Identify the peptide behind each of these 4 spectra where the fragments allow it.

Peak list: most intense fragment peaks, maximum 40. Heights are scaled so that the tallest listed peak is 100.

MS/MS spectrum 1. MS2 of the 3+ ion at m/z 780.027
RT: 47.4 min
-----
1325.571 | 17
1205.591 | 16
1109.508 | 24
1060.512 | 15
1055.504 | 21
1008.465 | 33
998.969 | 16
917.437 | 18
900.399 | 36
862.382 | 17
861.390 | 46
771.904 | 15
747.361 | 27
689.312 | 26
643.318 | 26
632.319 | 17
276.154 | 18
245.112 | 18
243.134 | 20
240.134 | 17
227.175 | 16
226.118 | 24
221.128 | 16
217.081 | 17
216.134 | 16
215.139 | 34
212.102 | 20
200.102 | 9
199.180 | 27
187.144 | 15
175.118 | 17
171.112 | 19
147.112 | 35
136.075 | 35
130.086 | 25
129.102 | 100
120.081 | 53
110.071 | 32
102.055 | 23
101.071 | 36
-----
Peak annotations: 101.07 -> immonium Q, 102.06 -> immonium E, 120.08 -> immonium F, 129.10 -> y1-18, 130.09 -> y1-17, 147.11 -> y1, 216.13 -> b2, 276.15 -> y2, 632.32 -> y5, 689.31 -> b6, 747.36 -> y6, 861.39 -> y7, 900.40 -> b8, 1008.47 -> y8, 1109.51 -> y9, 1325.57 -> y11
Putative peptide: SKDTQEPNLSETFNN(deam)NEIEK 0.80; SKDTQEPNLSETFNNN(deam)EIEK 0.10; SKDTQEPNLSETFN(deam)NNEIEK 0.10
The peaks do not settle the modification site.

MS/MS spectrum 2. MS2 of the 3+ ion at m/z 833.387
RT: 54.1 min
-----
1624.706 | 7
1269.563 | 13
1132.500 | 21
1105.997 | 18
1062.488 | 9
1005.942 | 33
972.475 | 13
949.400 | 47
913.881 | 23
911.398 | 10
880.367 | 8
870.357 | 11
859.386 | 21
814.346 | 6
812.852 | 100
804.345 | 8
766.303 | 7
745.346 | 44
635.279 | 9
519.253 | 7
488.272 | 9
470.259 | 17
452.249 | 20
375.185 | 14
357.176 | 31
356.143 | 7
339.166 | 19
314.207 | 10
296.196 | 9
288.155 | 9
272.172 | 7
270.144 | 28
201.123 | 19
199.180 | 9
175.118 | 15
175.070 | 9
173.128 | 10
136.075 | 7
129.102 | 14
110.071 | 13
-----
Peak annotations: 110.07 -> immonium H, 173.13 -> internal SI-28, 175.07 -> b2, 175.12 -> y1, 201.12 -> internal SI, 270.14 -> b3-18, 288.16 -> b3, 296.20 -> internal ISL-18, 314.21 -> internal ISL, 356.14 -> internal PEE, 357.18 -> b4-18, 375.19 -> b4, 470.26 -> b5-18, 488.27 -> b5, 519.25 -> y4, 635.28 -> y10^2, 745.35 -> y6, 804.35 -> y13-17^2, 812.85 -> y13^2, 859.39 -> y7, 870.36 -> y14^2, 913.88 -> y15^2, 949.40 -> y16^2, 972.48 -> y8, 1005.94 -> y17^2, 1062.49 -> y18^2, 1106.00 -> y19^2, 1132.50 -> y9, 1269.56 -> y10, 1624.71 -> y13
Putative peptide: SSISLIASDPEEHC(cam)LNPENTER 0.99

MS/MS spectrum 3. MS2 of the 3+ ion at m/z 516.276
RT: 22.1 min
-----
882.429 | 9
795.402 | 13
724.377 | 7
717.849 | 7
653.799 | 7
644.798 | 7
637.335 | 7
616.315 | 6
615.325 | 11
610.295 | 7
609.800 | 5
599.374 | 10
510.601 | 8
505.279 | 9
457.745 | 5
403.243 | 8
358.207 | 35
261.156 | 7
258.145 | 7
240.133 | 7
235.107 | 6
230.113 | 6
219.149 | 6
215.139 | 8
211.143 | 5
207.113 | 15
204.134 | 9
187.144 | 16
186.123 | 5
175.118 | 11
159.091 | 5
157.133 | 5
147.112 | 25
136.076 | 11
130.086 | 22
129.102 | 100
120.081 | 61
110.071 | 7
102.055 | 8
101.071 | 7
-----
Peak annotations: 101.07 -> immonium Q, 120.08 -> immonium F, 129.10 -> y1-18, 130.09 -> y1-17, 147.11 -> y1, 186.12 -> y2-18, 204.13 -> y2, 219.15 -> a2, 261.16 -> y3, 358.21 -> y4, 403.24 -> b3, 457.75 -> b8^2, 505.28 -> y5, 510.60 -> parent-17^3, 615.33 -> b5, 616.32 -> y6-17, 724.38 -> y13^2
Putative peptide: VFRPDKGNQFPGGK 0.99

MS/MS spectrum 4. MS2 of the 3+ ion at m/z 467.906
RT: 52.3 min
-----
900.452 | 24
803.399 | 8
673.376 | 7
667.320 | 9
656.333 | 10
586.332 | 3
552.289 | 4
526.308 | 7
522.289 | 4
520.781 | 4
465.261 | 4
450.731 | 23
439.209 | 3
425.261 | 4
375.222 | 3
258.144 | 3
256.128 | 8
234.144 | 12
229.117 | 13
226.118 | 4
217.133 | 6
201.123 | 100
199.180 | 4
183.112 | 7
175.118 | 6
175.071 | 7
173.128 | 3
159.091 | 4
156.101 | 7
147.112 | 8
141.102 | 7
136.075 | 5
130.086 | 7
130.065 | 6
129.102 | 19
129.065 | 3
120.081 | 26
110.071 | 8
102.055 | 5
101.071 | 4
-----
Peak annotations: 110.07 -> immonium H, 120.08 -> immonium F, 129.10 -> y1-18, 130.09 -> y1-17, 147.11 -> y1, 175.07 -> internal SS, 201.12 -> a2, 229.12 -> b2, 234.14 -> y2, 439.21 -> internal PFGH, 450.73 -> y8^2, 552.29 -> internal PFGHL, 656.33 -> y6, 667.32 -> internal PFGHLD, 803.40 -> b8, 900.45 -> y8
Putative peptide: DISSVPFGHLDSK 0.99

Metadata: organism=Homo sapiens. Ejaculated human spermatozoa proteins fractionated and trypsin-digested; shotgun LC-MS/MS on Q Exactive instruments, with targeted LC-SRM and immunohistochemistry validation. The sample: material: ejaculated spermatozoa. Proteolysis: trypsin. The data were collected using HCD fragmentation.